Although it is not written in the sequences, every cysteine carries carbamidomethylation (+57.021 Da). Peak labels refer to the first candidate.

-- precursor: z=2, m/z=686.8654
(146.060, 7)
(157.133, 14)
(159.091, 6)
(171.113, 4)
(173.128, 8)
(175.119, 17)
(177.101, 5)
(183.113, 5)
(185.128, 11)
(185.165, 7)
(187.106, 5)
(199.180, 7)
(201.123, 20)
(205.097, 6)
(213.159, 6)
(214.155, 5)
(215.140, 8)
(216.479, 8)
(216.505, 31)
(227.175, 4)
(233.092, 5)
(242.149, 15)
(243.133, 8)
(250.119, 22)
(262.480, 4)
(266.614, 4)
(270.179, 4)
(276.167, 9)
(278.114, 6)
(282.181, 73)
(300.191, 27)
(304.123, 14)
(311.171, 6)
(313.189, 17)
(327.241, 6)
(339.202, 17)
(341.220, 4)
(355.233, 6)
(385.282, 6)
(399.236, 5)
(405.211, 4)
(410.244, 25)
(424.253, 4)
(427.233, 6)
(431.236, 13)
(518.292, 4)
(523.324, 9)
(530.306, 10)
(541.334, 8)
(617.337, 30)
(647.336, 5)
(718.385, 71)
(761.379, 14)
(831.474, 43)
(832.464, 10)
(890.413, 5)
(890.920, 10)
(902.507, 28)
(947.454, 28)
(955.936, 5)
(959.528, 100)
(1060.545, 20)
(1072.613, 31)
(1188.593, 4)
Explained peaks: [(175.119, "y1"), (276.167, "y2"), (405.211, "y3"), (518.292, "y4"), (647.336, "y5"), (761.379, "y6"), (947.454, "y7"), (1060.545, "y8"), (1188.593, "y9"), (185.128, "b2"), (313.189, "b3"), (157.133, "a2"), (159.091, "W immonium")]
Sequences that fit:
1. ALQLWNEIETR	very high
PTMs: none; Bonds covered: 9 of 10; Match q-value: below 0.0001; Source protein: Molybdopterin synthase sulfur carrier subunit (MOCS2, A0AAF7A994); Location: 29-39; Protein's organism: Bos taurus; Order taken from the database: A1-L2

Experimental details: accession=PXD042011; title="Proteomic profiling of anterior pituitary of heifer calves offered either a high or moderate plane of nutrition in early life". The material is from Bos taurus. Sample conditions: material: anterior pituitary; time: 21 weeks of age. The protein sample was treated with trypsin for digestion. The instrument in this experiment was Q Exactive HF; ions were fragmented by HCD.